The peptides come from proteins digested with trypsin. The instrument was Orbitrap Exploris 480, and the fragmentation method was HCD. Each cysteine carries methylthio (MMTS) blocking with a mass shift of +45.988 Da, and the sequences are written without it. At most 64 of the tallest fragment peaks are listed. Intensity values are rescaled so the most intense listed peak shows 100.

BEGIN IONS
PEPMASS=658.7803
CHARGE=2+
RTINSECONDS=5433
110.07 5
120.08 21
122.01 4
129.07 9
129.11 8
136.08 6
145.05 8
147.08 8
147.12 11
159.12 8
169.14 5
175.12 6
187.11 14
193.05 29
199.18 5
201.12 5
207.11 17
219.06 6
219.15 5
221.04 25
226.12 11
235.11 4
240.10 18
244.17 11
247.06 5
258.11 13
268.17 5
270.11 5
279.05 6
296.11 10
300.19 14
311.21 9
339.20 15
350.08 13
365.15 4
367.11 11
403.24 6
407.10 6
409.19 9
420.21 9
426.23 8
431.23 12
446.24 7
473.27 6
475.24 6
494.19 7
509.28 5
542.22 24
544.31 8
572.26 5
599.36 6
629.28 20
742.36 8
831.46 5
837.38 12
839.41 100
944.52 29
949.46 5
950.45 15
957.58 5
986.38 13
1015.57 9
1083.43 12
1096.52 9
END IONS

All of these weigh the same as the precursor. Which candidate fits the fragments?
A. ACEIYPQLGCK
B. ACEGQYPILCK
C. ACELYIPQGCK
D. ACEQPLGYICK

Choice D, ACEQPLGYICK. Series b and y, matched ions: 4 for A, 6 for B, 4 for C and 10 for D.

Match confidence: 99%
Identified fragments: 296.11 y2, 409.19 y3, 572.26 y4, 629.28 y5, 742.36 y6, 839.41 y7, 420.21 y7^2, 1096.52 y9, 221.04 b2, 350.08 b3, 950.45 y8-NH3, 193.05 a2, 268.17 internal PLG, 339.20 internal QPL, 407.10 internal CEQ, 431.23 internal PLGY, 544.31 internal PLGYI